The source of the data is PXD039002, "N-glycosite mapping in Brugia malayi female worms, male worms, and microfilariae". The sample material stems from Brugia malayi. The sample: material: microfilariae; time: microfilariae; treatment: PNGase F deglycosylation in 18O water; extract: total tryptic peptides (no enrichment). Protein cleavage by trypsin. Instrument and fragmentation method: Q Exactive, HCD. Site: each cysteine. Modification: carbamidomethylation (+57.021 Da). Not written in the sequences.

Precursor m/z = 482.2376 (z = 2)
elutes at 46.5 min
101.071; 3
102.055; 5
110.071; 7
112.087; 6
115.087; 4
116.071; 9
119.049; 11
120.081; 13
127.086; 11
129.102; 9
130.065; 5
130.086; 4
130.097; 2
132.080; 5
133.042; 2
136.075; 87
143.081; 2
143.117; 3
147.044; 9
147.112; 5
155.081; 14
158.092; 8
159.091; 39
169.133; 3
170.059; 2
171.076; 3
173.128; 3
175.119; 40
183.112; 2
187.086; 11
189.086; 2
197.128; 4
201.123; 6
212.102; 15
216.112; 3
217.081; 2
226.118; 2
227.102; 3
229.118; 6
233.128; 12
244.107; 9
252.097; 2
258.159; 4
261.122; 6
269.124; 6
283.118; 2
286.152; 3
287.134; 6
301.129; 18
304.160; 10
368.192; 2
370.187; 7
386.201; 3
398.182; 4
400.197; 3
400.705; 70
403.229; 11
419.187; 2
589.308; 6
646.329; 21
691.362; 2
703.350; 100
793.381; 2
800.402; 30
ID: YPGGWVER, 0.99
Modified residues: none | Formula: C45H62N12O12 | Mass error: -0.4 ppm | Explained intensity: 77% | Residues the ladder does not order: none
Fragment assignments: E immonium at 102.055, R-NH3 immonium at 112.087, internal-PG-CO at 127.086, Y immonium at 136.075, internal-PG at 155.081, y1-NH3 at 158.092, W immonium at 159.091, y1 at 175.119, internal-VE-CO at 201.123, internal-PGG at 212.102, internal-GW-CO at 216.112, internal-VE at 229.118, a2 at 233.128, internal-GW at 244.107, b2 at 261.122, y2-H2O at 286.152, y2-NH3 at 287.134, internal-GGW at 301.129, y2 at 304.160, y3-NH3 at 386.201, internal-PGGW at 398.182, internal-GGWV at 400.197, y7^2 at 400.705, y3 at 403.229, y4 at 589.308, y5 at 646.329, y6 at 703.350, y7 at 800.402